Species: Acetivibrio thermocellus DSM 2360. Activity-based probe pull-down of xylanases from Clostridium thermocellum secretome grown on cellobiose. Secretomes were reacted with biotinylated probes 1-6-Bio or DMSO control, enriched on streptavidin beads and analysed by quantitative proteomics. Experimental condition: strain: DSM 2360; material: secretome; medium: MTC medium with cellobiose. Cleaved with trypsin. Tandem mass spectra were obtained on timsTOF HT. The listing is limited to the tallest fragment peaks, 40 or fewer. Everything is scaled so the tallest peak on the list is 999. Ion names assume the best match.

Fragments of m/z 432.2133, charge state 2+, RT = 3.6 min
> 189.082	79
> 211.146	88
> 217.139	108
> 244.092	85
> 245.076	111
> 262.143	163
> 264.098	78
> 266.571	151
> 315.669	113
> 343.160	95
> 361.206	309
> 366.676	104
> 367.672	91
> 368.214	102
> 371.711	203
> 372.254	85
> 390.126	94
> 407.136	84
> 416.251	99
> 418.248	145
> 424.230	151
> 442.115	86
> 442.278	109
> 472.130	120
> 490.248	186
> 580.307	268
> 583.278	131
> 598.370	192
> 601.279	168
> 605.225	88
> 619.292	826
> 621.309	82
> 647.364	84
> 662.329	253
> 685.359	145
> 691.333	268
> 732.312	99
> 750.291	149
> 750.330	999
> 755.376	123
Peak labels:
- 361.206: y3 +VDK
- 490.248: y4 +E
- 619.292: y5 +E
- 750.330: y6 +M
- 601.279: y5-H2O
- 217.139: a2
Hits:
1) LMEEVDK | 0.99
Modified residues: none
Precursor error: +1.7 ppm
Cleavages seen: 4 of 6
Source protein: Elongation factor Tu (tuf, A3DJ00)
Stretches of unproven order: V5-K7